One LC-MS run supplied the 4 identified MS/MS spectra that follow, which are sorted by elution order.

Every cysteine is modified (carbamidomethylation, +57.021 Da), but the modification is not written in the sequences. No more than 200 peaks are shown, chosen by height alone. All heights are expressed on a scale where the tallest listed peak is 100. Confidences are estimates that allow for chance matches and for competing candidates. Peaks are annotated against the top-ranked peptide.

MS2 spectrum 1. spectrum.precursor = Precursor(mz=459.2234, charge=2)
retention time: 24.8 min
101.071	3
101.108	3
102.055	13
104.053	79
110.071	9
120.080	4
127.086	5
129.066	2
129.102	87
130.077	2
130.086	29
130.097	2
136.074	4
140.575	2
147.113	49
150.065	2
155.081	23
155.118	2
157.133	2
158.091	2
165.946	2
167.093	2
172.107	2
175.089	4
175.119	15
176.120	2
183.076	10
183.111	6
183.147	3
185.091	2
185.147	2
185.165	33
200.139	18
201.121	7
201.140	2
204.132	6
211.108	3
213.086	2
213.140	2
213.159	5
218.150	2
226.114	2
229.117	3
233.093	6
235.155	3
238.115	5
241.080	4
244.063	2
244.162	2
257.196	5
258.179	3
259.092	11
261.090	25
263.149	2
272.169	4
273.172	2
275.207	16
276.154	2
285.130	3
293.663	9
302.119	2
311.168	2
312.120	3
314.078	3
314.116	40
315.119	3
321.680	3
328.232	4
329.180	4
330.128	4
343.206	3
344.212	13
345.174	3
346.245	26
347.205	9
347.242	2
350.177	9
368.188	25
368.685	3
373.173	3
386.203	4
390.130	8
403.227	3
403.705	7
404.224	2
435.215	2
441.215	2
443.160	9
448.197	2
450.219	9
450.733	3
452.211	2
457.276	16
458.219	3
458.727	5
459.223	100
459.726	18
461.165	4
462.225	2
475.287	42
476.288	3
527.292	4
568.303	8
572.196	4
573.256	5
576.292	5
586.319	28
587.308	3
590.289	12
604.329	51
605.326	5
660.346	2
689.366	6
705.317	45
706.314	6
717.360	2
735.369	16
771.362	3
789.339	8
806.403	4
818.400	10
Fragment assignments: 147.11 -> y1 +K, 275.21 -> y2 +K, 346.25 -> y3 +A, 475.29 -> y4 +E, 604.33 -> y5 +E, 735.37 -> y6 +M, 368.19 -> y6++, 806.40 -> y7 +A, 403.71 -> y7++, 183.08 -> b2 +[-17.0265]-QA, 314.12 -> b3 +M, 443.16 -> b4 +E, 572.20 -> b5 +E, 129.10 -> y1-H2O, 130.09 -> y1-NH3, 257.20 -> y2-H2O, 258.18 -> y2-NH3, 328.23 -> y3-H2O, 457.28 -> y4-H2O, 586.32 -> y5-H2O, 587.31 -> y5-NH3, 293.66 -> y5-H2O++, 717.36 -> y6-H2O, 155.08 -> a2, 450.22 -> precursor-H2O++, 459.22 -> precursor++, 200.14 -> internal AK, 233.09 -> internal ME-CO, 241.08 -> internal EE-H2O, 259.09 -> internal EE, 261.09 -> internal ME, 311.17 -> internal EAK-H2O, 312.12 -> internal EEA-H2O, 329.18 -> internal EAK, 330.13 -> internal EEA, 390.13 -> internal MEE, 101.07 -> immonium Q, 101.11 -> immonium K, 102.06 -> immonium E, 104.05 -> immonium M, 201.14 -> internal AK isotope, 315.12 -> b3 isotope, 459.73 -> precursor++ isotope, 476.29 -> y4 isotope, 605.33 -> y5 isotope
What it could be:
1) [-17.0265]-QAMEEAKK [0.99]

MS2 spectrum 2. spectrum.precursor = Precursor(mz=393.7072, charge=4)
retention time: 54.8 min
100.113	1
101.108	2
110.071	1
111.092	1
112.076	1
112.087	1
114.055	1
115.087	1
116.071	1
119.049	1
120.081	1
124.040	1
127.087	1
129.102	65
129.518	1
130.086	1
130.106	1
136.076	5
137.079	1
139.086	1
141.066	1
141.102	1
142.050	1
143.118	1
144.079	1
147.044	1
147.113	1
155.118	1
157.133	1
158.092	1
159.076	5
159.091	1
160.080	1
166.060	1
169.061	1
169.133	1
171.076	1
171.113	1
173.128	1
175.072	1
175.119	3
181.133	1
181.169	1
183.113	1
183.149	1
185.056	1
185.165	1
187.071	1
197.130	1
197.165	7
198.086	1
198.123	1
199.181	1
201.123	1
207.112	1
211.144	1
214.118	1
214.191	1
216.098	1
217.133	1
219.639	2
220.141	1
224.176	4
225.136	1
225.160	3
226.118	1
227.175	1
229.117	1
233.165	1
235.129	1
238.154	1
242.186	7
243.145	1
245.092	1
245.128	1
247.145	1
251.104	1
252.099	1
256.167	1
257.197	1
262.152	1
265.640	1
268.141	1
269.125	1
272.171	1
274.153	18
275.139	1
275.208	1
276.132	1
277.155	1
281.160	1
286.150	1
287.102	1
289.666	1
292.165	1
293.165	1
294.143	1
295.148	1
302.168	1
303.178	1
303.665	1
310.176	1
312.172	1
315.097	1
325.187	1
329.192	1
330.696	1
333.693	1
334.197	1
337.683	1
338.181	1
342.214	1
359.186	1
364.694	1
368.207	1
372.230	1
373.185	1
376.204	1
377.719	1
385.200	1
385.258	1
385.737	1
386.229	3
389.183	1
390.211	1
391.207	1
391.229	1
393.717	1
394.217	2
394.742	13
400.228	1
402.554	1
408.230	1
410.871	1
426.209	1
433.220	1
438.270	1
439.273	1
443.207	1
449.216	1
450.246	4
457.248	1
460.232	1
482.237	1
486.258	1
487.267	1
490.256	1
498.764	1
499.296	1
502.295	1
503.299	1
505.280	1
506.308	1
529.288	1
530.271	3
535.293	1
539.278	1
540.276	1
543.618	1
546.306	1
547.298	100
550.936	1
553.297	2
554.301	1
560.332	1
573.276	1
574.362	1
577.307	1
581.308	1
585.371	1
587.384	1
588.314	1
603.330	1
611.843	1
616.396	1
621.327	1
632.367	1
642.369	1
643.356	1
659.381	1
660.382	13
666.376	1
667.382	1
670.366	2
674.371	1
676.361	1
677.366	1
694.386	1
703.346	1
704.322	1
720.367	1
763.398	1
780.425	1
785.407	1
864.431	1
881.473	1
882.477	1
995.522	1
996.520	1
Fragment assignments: 147.11 -> y1 +K, 275.21 -> y2 +K, 438.27 -> y3 +Y, 219.64 -> y3++, 553.30 -> y4 +D, 277.16 -> y4++, 666.38 -> y5 +L, 333.69 -> y5++, 780.43 -> y6 +N, 881.47 -> y7 +T, 995.52 -> y8 +N, 611.84 -> y10++ +KV, 408.23 -> y10+++, 486.26 -> y12+++ +AY, 187.07 -> b2 +DA, 577.31 -> b5 +YKV, 129.10 -> y1-H2O, 130.09 -> y1-NH3, 257.20 -> y2-H2O, 535.29 -> y4-H2O, 325.19 -> y5-NH3++, 763.40 -> y6-NH3, 864.43 -> y7-NH3, 539.28 -> y9-NH3++, 603.33 -> y10-NH3++, 720.37 -> y12-NH3++, 169.06 -> b2-H2O, 159.08 -> a2, 101.11 -> immonium K, 136.08 -> immonium Y, 130.11 -> y1-H2O isotope, 137.08 -> immonium Y isotope, 160.08 -> a2 isotope, 220.14 -> y3++ isotope, 334.20 -> y5++ isotope, 439.27 -> y3 isotope, 554.30 -> y4 isotope, 667.38 -> y5 isotope, 882.48 -> y7 isotope, 996.52 -> y8 isotope
What it could be:
1) DAYKVNTNLDYKK [0.90]

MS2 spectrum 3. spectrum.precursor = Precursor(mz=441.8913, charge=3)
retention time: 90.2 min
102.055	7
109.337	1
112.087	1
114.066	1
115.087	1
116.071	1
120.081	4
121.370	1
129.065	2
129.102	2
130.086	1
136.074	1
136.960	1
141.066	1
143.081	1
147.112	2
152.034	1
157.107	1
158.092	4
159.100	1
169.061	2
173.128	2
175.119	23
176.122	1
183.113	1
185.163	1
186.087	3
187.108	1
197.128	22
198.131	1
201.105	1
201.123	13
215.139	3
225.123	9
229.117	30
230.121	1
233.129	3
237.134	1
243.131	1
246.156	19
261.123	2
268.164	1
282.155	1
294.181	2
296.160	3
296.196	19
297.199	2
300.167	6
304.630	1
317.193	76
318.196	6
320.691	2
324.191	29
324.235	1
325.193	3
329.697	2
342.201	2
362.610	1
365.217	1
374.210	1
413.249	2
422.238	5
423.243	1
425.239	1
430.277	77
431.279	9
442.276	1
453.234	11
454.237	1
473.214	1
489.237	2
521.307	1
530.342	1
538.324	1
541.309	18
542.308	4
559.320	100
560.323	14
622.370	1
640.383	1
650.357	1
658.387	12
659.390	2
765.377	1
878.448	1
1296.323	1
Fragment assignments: 147.11 -> y1 +K, 294.18 -> y2 +F, 365.22 -> y3 +A, 183.11 -> y3++, 422.24 -> y4 +G, 521.31 -> y5 +V, 765.38 -> y7 +DE, 186.09 -> b2 +GQ, 129.10 -> y1-H2O, 130.09 -> y1-NH3, 169.06 -> b2-NH3, 158.09 -> a2, 102.06 -> immonium E, 120.08 -> immonium F, 136.07 -> immonium Y, 423.24 -> y4 isotope
What it could be:
1) GQPYIDEVGAFK [0.90]

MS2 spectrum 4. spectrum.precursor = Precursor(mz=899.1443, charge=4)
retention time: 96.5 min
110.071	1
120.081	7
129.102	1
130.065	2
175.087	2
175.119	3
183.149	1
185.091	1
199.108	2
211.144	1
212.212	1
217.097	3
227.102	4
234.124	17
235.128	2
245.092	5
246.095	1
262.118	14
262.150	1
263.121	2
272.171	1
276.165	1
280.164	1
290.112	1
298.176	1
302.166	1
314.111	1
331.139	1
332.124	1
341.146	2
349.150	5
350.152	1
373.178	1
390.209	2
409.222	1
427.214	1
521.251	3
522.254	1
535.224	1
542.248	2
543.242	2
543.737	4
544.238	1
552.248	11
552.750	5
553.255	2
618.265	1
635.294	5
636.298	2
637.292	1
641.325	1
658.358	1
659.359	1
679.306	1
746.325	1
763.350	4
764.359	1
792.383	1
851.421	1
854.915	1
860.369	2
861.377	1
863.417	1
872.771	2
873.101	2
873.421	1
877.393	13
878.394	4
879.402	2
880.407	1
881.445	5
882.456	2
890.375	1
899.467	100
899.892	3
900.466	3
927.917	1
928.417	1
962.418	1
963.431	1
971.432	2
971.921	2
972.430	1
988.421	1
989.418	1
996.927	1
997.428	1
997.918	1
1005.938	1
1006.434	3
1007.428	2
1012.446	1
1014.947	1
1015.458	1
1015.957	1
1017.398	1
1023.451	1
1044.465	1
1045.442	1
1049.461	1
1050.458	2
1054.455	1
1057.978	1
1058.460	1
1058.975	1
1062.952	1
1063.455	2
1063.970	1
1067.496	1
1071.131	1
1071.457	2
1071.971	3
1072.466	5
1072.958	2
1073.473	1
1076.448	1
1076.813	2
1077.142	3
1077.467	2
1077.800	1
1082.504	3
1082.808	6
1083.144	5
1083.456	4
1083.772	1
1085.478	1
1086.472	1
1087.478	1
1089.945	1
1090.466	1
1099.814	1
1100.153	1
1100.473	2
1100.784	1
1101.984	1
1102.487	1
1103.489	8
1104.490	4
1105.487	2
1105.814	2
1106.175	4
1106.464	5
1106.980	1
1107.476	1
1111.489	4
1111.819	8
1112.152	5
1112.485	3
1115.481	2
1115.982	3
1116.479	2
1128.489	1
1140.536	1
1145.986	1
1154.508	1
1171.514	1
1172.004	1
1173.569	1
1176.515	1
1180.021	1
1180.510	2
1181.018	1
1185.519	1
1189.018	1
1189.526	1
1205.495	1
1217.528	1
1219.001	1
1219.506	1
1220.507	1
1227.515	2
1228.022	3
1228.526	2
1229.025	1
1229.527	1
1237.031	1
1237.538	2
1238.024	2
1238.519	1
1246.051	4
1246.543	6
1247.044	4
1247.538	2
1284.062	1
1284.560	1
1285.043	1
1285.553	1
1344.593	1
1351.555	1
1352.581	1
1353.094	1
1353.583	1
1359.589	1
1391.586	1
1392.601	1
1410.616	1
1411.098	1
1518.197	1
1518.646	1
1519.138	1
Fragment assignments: 175.12 -> y1 +R, 276.17 -> y2 +T, 390.21 -> y3 +N, 521.25 -> y4 +M, 635.29 -> y5 +N, 763.35 -> y6 +Q, 877.39 -> y7 +N, 1006.43 -> y8 +E, 1103.49 -> y9 +P, 552.25 -> y9++, 1217.53 -> y10 +N, 1391.59 -> y12 +SS, 996.93 -> y17++, 1089.95 -> y19++ +AD, 1227.52 -> y21++ +FQ, 1284.06 -> y22++ +L, 1352.58 -> y23++ +H, 1012.45 -> y26+++ +TDD, 1111.49 -> y29+++ +SPL, 262.12 -> b2 +NF, 349.15 -> b3 +S, 890.38 -> b8, 1140.54 -> b10 +HL, 1044.47 -> b18++, 1101.98 -> b19++ +D, 1189.02 -> b21++ +SS, 1246.05 -> b22++ +N, 373.18 -> y3-NH3, 618.27 -> y5-NH3, 746.33 -> y6-NH3, 860.37 -> y7-NH3, 988.42 -> y8-H2O, 1085.48 -> y9-H2O, 1086.47 -> y9-NH3, 543.24 -> y9-H2O++, 543.74 -> y9-NH3++, 1045.44 -> y18-H2O++, 1219.00 -> y21-NH3++, 245.09 -> b2-NH3, 331.14 -> b3-H2O, 332.12 -> b3-NH3, 1180.02 -> b21-H2O++, 1180.51 -> b21-NH3++, 1237.03 -> b22-H2O++, 234.12 -> a2, 183.15 -> internal PL-CO, 185.09 -> internal SP, 199.11 -> internal PE-CO, 211.14 -> internal PL, 227.10 -> internal PE, 280.16 -> internal SPL-H2O, 298.18 -> internal SPL, 341.15 -> internal NPE, 542.25 -> internal PLTDD, 679.31 -> internal PLTDDH, 110.07 -> immonium H, 120.08 -> immonium F, 235.13 -> a2 isotope, 246.10 -> b2-NH3 isotope, 263.12 -> b2 isotope, 350.15 -> b3 isotope, 522.25 -> y4 isotope, 544.24 -> y9-NH3++ isotope, 552.75 -> y9++ isotope, 553.26 -> y9++ 2nd isotope, 636.30 -> y5 isotope, 764.36 -> y6 isotope, 861.38 -> y7-NH3 isotope, 878.39 -> y7 isotope, 879.40 -> y7 2nd isotope, 880.41 -> y7 3rd isotope, 989.42 -> y8-H2O isotope, 997.43 -> y17++ isotope, 1087.48 -> y9-NH3 isotope, 1102.49 -> b19++ isotope, 1104.49 -> y9 isotope, 1105.49 -> y9 2nd isotope, 1111.82 -> y29+++ isotope, 1112.15 -> y29+++ 2nd isotope, 1112.49 -> y29+++ 3rd isotope, 1181.02 -> b21-NH3++ isotope, 1189.53 -> b21++ isotope, 1219.51 -> y21-NH3++ isotope, 1228.02 -> y21++ isotope, 1228.53 -> y21++ 2nd isotope, 1229.03 -> y21++ 3rd isotope, 1237.54 -> b22-H2O++ isotope, 1246.54 -> b22++ isotope, 1247.04 -> b22++ 2nd isotope, 1247.54 -> b22++ 3rd isotope, 1284.56 -> y22++ isotope, 1353.09 -> y23++ isotope, 1392.60 -> y12 isotope
What it could be:
1) NFSPLTDDHLFQADRENSDSSNPENQNMNTR [0.99]

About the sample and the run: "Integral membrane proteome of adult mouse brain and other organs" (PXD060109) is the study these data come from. Derived from Mus musculus. Recorded for this sample: genotype: wild type; material: skeletal muscle; extract: integral membrane fraction (carbonate-extracted); time: adult. The enzyme used for digestion was trypsin.